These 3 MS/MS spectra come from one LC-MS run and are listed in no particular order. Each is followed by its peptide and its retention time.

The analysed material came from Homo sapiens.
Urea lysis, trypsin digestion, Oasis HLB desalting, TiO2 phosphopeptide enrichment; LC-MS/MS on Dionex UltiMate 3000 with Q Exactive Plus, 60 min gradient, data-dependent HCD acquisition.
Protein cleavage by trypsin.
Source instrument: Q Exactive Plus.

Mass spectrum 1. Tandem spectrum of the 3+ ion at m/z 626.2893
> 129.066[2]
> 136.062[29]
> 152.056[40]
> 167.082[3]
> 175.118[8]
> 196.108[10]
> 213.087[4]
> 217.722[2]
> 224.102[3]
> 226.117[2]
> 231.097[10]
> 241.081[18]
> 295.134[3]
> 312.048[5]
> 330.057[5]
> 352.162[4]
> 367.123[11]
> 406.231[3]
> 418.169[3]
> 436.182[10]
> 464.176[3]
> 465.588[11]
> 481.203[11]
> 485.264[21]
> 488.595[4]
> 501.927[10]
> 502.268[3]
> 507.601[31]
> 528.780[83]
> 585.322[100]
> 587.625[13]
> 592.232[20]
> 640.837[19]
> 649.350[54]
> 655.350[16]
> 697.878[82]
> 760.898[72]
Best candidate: EEGS(+79.97)PQLSSARPSPAQR (99%)
Matched peaks:
  585.322 y11(2+)
  528.780 y10(2+)
  697.878 y13(2+)
  760.898 y15-H3PO4(2+)
  649.350 y12(2+)
  485.264 y9(2+)
  640.837 y12-NH3(2+)
  241.081 b2-H2O
  655.350 y6
  231.097 a2
  175.118 y1
  406.231 y7(2+)
  226.117 internal PQ
Recorded at 30.9 min

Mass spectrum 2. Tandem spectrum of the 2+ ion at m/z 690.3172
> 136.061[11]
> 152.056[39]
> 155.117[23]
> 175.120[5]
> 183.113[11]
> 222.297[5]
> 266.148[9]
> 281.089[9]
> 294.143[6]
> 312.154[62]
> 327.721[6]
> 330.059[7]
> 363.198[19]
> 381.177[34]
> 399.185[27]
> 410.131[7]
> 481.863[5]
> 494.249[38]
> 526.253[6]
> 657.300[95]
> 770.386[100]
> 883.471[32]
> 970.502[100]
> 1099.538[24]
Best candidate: S(+79.97)LESLIYMSTR (99%)
Matched peaks:
  970.502 y8
  770.386 y6
  657.300 y5
  312.154 b3-H3PO4
  883.471 y7
  399.185 b4-H3PO4
  1099.538 y9
  363.198 y3
  183.113 b2-H3PO4
  281.089 b2
  410.131 b3
  175.120 y1
Recorded at 66.9 min

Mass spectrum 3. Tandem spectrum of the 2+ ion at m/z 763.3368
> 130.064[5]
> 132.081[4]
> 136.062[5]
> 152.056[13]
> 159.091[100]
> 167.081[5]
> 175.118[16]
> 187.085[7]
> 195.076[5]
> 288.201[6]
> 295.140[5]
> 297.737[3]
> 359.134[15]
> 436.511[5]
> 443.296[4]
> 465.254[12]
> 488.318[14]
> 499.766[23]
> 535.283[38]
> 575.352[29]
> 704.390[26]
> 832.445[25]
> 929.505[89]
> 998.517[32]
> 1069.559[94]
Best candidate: DGWAS(+79.97)PQESSLLR (99%)
Matched peaks:
  159.091 imm(W)
  1069.559 y10-H3PO4
  929.505 y8
  535.283 y10-H3PO4(2+)
  998.517 y9-H3PO4
  575.352 y5
  704.390 y6
  832.445 y7
  499.766 y9-H3PO4(2+)
  175.118 y1
  359.134 b3
  488.318 y4
  465.254 y8(2+)
  288.201 y2
Recorded at 57.9 min